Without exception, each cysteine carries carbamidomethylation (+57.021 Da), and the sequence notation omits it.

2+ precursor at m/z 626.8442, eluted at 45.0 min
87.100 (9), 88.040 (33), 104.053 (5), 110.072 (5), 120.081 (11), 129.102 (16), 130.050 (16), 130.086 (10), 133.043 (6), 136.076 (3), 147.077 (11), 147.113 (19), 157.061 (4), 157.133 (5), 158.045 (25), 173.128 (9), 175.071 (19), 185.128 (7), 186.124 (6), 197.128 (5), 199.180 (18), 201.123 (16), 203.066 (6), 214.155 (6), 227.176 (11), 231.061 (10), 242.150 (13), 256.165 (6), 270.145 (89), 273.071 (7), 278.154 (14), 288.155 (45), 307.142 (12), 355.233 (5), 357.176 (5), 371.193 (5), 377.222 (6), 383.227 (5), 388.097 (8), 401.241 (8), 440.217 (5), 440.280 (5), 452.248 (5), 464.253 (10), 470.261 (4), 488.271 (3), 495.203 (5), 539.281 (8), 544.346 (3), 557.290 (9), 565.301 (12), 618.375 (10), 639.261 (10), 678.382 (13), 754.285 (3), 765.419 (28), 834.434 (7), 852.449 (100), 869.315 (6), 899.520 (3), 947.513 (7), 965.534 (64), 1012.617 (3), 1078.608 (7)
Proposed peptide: SSILSSLTSVMK [0.99]
PTMs: none
Calculated mass: 1251.6744 Da
Intensity explained: 66%
Bonds covered: 10 of 11
Protein match: Regulation of nuclear pre-mRNA domain-containing protein 2 (RPRD2, Q5VT52)
Observed mass: 1251.674 Da
Order not shown by the fragments: none
Peak annotations: 852.449 [y8], 270.145 [b3-H2O], 965.534 [y9], 288.155 [b3], 765.419 [y7], 147.113 [y1], 175.071 [b2], 199.180 [internal IL-CO], 201.123 [internal SI], 129.102 [y1-H2O], 278.154 [y2], 678.382 [y6], 565.301 [y5], 227.176 [internal IL], 147.077 [a2], 464.253 [y4], 130.086 [y1-NH3], 173.128 [internal SI-CO], 557.290 [b6-H2O], 401.241 [b4], 834.434 [y8-H2O], 1078.608 [y10], 377.222 [y3], 383.227 [b4-H2O], 104.053 [immonium M], 157.061 [b2-H2O], 470.261 [b5-H2O], 488.271 [b5]

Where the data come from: Organism: Homo sapiens. The sample: run type: fraction series; strain: Hep3B; material: cells; health: hepatocellular carcinoma; method: Q Exactive, data-dependent LC-MS/MS; fraction: fraction 19. The experiment used HCD for fragmentation.